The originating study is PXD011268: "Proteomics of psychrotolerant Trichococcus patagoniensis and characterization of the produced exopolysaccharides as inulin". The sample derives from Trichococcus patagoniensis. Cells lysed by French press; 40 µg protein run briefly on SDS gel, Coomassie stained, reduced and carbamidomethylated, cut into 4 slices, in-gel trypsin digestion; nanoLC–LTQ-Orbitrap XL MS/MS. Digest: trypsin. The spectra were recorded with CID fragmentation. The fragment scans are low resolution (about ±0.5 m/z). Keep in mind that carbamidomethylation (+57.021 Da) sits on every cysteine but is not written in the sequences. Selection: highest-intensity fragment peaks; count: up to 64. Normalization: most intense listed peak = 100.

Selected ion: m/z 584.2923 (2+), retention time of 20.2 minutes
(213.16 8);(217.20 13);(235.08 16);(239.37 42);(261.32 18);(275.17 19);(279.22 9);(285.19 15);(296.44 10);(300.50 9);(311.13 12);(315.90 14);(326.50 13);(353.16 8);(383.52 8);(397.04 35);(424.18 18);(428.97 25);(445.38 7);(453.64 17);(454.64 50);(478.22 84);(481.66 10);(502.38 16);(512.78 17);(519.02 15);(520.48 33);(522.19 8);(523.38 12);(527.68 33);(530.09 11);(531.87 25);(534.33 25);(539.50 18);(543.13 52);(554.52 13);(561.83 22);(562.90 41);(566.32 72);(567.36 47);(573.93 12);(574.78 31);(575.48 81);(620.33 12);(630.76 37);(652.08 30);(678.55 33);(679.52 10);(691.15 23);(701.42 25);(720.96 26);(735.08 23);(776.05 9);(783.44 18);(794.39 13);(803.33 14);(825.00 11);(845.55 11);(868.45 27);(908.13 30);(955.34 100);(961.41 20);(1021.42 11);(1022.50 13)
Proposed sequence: LVSM[Oxidation]TDMLNK, probability 0.98
Chemical formula: C48H86N12O17S2 | Mass error: +2.2 ppm | Share of listed intensity explained: 25% | Cleavages seen: 7 of 9 | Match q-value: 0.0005 | Source protein: Fructose-bisphosphate aldolase (C8U37_11733, A0A2T5IF45) | Measured neutral mass: 1166.570 Da | Residues whose order the peaks leave open: M4-T5, D6-M7
Labelled peaks:
ion	m/z
b_2	213.16
y_2	261.32
y_8++	478.22
y_9++	527.68
prec-H2O++	575.48
y_5	620.33
b_7	794.39
y_7	868.45
y_8	955.34
b_9	1021.42